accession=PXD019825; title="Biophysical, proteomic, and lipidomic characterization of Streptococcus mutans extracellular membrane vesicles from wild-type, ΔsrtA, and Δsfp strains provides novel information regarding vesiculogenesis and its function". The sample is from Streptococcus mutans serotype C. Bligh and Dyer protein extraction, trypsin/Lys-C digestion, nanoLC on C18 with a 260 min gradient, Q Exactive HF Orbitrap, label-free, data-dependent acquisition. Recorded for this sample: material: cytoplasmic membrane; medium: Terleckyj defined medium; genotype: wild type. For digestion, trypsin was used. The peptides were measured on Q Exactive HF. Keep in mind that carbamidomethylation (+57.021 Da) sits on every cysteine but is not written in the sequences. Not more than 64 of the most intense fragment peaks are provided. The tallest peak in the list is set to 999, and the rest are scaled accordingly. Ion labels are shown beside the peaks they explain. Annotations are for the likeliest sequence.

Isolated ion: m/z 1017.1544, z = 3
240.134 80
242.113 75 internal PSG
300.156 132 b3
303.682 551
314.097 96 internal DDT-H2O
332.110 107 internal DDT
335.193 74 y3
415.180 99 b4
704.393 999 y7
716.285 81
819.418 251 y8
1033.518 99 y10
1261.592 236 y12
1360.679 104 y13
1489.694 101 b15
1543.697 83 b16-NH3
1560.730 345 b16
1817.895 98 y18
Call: ALDDTSVNSEVTGTVAEVNNDVDPSGKTSK (90%)
Error: +1.4 ppm
Intensity explained: 80%
Species: Streptococcus mutans
Neutral mass: 3048.441 Da
Residues the ladder does not order: A1-D3, T5-T12, G13-V15, D21-V22, P24-K27, T28-K30